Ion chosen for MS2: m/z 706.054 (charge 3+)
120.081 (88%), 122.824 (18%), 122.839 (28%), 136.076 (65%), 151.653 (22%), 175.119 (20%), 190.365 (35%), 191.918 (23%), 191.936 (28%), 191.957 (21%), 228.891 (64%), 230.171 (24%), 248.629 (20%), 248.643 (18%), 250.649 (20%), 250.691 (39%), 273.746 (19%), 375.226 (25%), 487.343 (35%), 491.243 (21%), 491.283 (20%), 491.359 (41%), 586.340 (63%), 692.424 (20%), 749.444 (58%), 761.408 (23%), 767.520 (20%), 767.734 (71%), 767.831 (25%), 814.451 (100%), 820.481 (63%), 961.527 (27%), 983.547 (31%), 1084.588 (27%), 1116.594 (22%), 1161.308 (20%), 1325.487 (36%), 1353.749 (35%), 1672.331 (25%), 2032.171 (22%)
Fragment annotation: 120.081 = imm F | 136.076 = imm Y | 175.119 = y_1+ | 230.171 = intact tag | 375.226 = y_7++ | 586.340 = b_3+ | 692.424 = y_6+ | 749.444 = y_7+ | 814.451 = b_5+ | 820.481 = y_8+ | 961.527 = b_6+ | 983.547 = y_9+ | 1084.588 = y_10+ | 1116.594 = b_8-NH3+
First choice: (tmt)-DLQIDFATYAGPVHAIR
ID confidence: 99%
Other candidates: none
Chemical formula: C94[13C]4H151N24[15N]O27; Calculated monoisotopic mass: 2115.1316 Da; Explained intensity: 46%; Cleavages seen: 9 of 16; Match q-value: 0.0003; Order taken from the database: D1-Q3, I4-D5, P12-I16

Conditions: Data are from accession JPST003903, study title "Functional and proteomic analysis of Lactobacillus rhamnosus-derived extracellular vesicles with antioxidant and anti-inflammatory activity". The sample is from Lacticaseibacillus rhamnosus. The sample: strain: BS-Pro-8 (KCTC 15876BP); material: bacterial vesicles (extracellular vesicles and cell-derived vesicles, pooled); method: TMT 6-plex, nano-LC C18, Orbitrap Exploris 480; tmt channels: extracellular vesicles and cell-derived vesicles. The proteins were cleaved with trypsin. Which fragmentation method? HCD.